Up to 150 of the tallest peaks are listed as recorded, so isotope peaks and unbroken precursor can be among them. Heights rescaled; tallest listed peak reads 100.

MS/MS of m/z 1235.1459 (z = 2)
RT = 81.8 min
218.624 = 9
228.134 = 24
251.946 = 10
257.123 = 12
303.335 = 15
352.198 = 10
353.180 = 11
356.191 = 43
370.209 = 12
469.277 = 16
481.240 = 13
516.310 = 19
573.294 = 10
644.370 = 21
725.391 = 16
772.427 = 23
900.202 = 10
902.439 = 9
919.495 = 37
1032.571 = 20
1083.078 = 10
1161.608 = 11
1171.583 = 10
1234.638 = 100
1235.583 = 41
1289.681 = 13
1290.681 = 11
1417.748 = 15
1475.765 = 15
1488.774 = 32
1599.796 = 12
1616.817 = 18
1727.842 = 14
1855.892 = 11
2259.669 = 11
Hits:
1. VQQLQQQQAQQELFQQQLQK, high, 99%
Calculated mass: 2468.2772 Da | Mass error: +0.0 ppm | Cleavages seen: 14 of 19 | Measured neutral mass: 2468.277 Da
Matched peaks: 356.191 b3+, 919.495 y7+, 1488.774 y12+, 228.134 b2+, 772.427 y6+, 644.370 y5+, 1032.571 y8+, 516.310 y4+, 1616.817 y13+, 469.277 b4+, 725.391 b6+, 1417.748 y11+, 1727.842 y14-NH3+, 1289.681 y10+, 370.209 internal QQL, 1599.796 y13-NH3+, 257.123 internal QQ, 1290.681 y10+ isotope, 1161.608 y9+

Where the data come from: Cleavage enzyme: trypsin. Fragmentation was done with HCD.